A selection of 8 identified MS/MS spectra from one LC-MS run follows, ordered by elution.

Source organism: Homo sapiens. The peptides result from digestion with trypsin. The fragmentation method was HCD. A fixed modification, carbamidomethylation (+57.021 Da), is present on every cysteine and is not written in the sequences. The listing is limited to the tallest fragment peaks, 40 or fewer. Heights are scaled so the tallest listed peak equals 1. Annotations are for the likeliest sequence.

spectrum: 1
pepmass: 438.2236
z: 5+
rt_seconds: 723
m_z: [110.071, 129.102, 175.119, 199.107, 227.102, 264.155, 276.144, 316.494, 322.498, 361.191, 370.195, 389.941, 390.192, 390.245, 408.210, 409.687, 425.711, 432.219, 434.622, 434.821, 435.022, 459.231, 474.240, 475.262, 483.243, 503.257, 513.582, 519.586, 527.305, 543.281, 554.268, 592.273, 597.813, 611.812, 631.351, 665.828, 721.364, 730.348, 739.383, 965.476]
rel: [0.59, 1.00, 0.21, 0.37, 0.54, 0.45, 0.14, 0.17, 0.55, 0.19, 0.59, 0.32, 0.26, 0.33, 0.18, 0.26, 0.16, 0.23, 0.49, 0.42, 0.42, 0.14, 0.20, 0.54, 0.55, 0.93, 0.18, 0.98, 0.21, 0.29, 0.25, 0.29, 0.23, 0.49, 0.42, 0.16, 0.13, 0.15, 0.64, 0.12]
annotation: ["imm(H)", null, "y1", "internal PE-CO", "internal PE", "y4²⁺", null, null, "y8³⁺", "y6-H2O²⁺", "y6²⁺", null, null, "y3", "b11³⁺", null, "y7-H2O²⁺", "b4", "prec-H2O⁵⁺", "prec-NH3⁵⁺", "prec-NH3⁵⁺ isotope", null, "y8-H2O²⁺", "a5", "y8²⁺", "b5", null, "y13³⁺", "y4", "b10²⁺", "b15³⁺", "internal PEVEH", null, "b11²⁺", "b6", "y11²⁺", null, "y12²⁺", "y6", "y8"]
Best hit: RSSTAKPEVEHPEPDHSKR (confidence 99%)
PTMs: none
Calculated monoisotopic mass: 2186.0828 Da

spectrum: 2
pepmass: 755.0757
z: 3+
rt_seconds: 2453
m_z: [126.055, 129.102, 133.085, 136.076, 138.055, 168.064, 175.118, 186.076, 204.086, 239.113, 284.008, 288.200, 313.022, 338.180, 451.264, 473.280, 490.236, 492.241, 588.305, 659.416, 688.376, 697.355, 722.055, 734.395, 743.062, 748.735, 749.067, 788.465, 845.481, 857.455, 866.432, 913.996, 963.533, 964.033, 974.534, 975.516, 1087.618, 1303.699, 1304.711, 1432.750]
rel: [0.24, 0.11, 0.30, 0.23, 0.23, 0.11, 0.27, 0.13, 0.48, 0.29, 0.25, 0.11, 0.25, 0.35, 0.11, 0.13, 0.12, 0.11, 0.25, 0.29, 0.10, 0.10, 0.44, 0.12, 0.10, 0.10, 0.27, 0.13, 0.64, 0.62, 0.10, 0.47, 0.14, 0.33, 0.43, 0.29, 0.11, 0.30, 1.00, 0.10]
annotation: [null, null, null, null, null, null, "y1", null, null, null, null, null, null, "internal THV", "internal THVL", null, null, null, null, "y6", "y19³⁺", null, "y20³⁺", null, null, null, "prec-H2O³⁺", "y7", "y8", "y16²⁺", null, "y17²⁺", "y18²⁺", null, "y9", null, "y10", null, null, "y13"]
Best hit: (ac)-GTHVLPIASEELEGEGSVLKR (confidence 90%)
PTMs: acetylation on the N-terminus
Calculated monoisotopic mass: 2262.1856 Da

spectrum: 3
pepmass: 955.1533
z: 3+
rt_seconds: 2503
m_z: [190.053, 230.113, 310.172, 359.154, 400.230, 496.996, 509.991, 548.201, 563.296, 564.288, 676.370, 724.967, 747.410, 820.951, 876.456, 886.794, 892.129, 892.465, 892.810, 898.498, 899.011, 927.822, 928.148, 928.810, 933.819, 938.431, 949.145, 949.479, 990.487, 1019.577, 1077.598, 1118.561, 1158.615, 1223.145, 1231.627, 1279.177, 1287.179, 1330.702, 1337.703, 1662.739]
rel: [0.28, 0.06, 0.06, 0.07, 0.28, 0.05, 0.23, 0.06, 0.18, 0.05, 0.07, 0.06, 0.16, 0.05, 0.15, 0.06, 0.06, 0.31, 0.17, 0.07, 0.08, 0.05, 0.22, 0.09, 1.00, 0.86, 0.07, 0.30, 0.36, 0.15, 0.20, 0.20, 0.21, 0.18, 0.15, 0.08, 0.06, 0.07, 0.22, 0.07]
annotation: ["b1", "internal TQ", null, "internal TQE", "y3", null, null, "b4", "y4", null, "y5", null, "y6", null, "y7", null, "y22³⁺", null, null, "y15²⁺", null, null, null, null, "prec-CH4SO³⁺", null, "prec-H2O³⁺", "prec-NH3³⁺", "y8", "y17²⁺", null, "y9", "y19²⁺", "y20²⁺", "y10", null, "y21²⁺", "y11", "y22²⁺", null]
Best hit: (ac)-M(ox)TQEYDNKRPVLVLQNEALYPQR (confidence 99%)
PTMs: acetylation on the N-terminus and oxidation on M1
Calculated monoisotopic mass: 2862.4334 Da

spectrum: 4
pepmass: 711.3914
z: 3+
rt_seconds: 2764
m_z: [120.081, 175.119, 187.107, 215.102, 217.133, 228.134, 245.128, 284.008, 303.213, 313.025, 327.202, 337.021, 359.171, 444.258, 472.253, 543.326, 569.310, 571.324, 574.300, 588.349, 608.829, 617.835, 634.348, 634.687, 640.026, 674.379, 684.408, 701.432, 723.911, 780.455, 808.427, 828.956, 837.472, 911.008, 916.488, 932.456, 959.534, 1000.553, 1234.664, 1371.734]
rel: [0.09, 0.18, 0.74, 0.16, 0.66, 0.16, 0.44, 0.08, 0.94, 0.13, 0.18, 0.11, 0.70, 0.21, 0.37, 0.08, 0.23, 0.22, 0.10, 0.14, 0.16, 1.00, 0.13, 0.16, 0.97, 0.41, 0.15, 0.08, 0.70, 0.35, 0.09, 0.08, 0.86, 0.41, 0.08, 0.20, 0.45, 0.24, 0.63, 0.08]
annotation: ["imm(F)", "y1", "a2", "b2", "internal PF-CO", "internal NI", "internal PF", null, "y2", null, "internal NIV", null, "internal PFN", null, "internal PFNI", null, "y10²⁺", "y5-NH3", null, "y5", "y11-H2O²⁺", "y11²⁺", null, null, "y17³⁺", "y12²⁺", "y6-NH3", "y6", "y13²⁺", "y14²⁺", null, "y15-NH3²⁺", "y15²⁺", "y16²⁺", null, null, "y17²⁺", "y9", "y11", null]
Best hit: N(deam)VPFNIVLPHGNQLGIDKR (confidence 99%)
PTMs: deamidation on N1
Calculated monoisotopic mass: 2131.1538 Da

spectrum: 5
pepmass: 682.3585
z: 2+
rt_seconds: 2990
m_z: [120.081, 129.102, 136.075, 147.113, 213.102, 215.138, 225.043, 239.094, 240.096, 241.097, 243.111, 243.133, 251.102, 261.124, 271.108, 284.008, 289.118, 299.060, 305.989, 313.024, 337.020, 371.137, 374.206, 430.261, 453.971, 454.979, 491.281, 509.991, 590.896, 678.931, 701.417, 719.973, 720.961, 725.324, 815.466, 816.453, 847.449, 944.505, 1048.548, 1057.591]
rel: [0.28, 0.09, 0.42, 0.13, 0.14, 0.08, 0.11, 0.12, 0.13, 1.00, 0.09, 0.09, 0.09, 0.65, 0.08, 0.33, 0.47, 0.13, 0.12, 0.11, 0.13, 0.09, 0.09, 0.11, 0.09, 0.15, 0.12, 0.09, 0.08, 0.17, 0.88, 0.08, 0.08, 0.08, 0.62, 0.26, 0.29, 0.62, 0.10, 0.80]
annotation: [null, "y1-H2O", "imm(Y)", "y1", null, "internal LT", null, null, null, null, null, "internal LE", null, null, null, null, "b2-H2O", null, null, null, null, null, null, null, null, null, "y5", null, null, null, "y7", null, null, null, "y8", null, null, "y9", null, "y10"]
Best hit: (ac)-TYLENPLTAATK (confidence 99%)
PTMs: acetylation on the N-terminus
Calculated monoisotopic mass: 1362.7031 Da

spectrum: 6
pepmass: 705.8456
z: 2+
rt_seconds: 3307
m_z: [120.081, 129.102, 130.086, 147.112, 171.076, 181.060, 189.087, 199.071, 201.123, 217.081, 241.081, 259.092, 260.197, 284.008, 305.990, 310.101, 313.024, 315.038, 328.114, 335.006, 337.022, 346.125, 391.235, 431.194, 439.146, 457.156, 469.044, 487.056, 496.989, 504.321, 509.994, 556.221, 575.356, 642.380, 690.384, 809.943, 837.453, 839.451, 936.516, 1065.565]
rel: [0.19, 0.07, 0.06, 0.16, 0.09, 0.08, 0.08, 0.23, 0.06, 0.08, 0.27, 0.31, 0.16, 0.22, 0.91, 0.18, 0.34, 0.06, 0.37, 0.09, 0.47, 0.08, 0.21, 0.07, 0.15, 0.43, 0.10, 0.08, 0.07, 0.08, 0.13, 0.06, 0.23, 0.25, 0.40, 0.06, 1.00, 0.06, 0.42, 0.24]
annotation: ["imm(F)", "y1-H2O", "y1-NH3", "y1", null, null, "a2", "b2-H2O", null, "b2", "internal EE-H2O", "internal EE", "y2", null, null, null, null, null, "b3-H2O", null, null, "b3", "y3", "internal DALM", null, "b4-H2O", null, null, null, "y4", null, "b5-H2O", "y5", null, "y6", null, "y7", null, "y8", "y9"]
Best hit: ESEEVFDALMLK (confidence 99%)
PTMs: none
Calculated monoisotopic mass: 1409.6748 Da

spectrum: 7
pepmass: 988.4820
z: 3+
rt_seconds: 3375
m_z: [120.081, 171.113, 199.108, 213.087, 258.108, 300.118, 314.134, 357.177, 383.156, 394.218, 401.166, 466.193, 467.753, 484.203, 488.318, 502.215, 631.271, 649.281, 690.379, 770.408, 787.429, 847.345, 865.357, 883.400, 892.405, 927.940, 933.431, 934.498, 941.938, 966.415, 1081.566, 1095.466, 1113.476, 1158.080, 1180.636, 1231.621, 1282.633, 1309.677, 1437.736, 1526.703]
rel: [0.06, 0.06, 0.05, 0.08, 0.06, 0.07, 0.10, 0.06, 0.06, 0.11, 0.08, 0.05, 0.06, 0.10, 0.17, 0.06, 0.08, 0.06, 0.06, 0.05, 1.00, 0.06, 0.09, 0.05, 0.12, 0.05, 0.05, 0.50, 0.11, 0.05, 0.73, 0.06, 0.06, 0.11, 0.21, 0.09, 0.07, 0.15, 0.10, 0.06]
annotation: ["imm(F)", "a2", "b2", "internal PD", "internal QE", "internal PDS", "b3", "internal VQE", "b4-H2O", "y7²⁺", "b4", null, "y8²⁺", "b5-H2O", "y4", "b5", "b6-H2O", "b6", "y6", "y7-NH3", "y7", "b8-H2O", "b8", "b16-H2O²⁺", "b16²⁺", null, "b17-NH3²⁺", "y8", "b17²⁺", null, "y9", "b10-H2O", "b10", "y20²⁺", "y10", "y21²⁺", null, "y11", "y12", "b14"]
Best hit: TPDSTFSETFKEGVQEVFFPSDLSLR (confidence 98%)
PTMs: none
Calculated monoisotopic mass: 2962.4236 Da

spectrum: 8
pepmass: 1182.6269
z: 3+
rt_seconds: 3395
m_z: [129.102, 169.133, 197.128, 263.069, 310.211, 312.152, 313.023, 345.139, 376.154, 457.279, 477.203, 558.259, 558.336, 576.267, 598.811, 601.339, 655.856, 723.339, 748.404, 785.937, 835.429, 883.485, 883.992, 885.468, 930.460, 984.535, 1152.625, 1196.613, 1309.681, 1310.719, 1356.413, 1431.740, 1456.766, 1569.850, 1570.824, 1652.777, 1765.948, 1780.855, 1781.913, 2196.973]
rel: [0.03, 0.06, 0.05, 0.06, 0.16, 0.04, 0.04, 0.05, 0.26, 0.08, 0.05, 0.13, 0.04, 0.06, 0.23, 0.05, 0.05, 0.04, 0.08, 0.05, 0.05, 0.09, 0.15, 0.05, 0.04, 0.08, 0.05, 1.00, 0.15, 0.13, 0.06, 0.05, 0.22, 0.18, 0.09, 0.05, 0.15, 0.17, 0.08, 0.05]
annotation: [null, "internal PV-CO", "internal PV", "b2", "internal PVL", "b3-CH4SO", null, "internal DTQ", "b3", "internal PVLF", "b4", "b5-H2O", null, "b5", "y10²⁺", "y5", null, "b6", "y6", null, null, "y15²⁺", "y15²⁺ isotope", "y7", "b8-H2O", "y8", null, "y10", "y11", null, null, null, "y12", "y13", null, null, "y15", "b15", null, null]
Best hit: M(ox)DITVFKPFIDLDTQPVLFIPDVHFANLQR (confidence 90%)
PTMs: oxidation on M1
Calculated monoisotopic mass: 3544.8428 Da